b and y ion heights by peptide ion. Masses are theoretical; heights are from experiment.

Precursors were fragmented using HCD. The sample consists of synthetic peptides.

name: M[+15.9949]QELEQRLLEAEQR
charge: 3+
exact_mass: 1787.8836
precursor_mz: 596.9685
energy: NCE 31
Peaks
175.119	7 = y1+
276.101	16 = b2+
303.178	26 = y2+
405.144	13 = b3+
432.220	3 = y3+
466.219	4 = b7++
503.257	14 = y4+
507.788	7 = y8++
518.228	2 = b4+
522.761	3 = b8++
571.817	43 = y9++
632.300	23 = y5+
636.339	40 = y10++
643.824	1 = b10++
647.271	1 = b5+
692.881	77 = y11++
745.384	10 = y6+
757.402	100 = y12++
821.431	20 = y13++
858.468	5 = y7+
931.430	1 = b7+

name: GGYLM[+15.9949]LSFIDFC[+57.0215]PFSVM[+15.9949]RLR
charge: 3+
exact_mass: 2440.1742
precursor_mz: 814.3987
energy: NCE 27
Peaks
175.119	2 = y1+
278.114	40 = b3+
391.198	13 = b4+
511.284	2 = y8++
538.233	19 = b5+
591.300	2 = y9++
651.317	10 = b6+
664.834	28 = y10++
722.347	24 = y11++
738.349	4 = b7+
778.889	22 = y12++
852.423	41 = y13++
895.939	100 = y14++
952.482	80 = y15++
1025.999	61 = y16++
1082.541	12 = y17++

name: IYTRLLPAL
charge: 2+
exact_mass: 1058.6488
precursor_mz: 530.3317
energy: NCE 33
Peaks
132.102	18 = y1+
203.139	6 = y2+
267.655	1 = b4++
277.155	5 = b2+
300.192	52 = y3+
324.197	3 = b5++
378.202	1 = b3+
380.739	5 = b6++
413.276	2 = y4+
429.266	7 = b7++
464.784	1 = b8++
534.303	14 = b4+
647.388	34 = b5+
682.461	3 = y6+
760.472	100 = b6+
783.509	45 = y7+
857.524	1 = b7+
928.561	35 = b8+
946.572	26 = y8+